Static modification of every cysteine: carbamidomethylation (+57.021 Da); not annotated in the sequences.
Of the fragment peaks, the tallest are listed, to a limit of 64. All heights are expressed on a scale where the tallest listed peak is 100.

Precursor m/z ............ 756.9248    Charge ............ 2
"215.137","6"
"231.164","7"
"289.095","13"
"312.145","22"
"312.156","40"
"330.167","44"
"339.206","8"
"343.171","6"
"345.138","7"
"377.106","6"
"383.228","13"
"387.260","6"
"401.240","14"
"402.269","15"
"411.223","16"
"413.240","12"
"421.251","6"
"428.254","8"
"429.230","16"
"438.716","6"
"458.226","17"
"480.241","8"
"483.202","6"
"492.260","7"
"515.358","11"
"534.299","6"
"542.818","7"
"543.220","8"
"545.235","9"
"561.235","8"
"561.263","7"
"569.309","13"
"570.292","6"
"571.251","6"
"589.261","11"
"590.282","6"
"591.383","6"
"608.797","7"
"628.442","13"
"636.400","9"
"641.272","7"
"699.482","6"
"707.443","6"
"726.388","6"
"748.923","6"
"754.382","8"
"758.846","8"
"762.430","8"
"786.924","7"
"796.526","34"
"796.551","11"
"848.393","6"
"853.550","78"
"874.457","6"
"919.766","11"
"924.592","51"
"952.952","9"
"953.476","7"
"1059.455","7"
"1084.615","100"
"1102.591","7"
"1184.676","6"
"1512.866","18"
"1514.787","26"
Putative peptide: ESLVCAGPALLAIAK
Confidence: 0.99
Monoisotopic mass: 1511.8382 Da
Cleavages seen: 9 of 14
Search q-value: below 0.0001
Source protein: 1-deoxy-D-xylulose 5-phosphate reductoisomerase (dxr, B8GWR7)
Residues: 129-143
Protein's organism: Caulobacter vibrioides
Precursor neutral mass: 1511.835 Da
Peaks accounted for: y11 (1084.615) | y9 (853.550) | y10 (924.592) | b3 (330.167) | b3-H2O (312.156) | y8 (796.526) | b4 (429.230) | b4-H2O (411.223) | y4 (402.269) | a4 (401.240) | y6 (628.442) | internal-CAG (289.095) | y5 (515.358) | b5 (589.261) | internal-GPAL (339.206) | y11++ (542.818) | y11-NH3++ (534.299) | y7 (699.482) | b5-H2O (571.251)

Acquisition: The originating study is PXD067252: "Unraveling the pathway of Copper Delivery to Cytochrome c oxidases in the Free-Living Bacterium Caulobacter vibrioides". Taxonomy: Caulobacter vibrioides NA1000. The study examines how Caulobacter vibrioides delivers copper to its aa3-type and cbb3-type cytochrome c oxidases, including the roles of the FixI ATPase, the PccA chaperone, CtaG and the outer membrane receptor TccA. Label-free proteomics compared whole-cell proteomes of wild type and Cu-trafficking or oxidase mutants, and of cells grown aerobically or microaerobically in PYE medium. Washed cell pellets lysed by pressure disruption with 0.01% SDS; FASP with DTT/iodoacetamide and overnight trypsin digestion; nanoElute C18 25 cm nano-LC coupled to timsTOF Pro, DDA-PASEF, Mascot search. Conditions of this sample: strain: NA1000; material: whole cells. Protease used: trypsin. Instrument of acquisition: timsTOF Pro.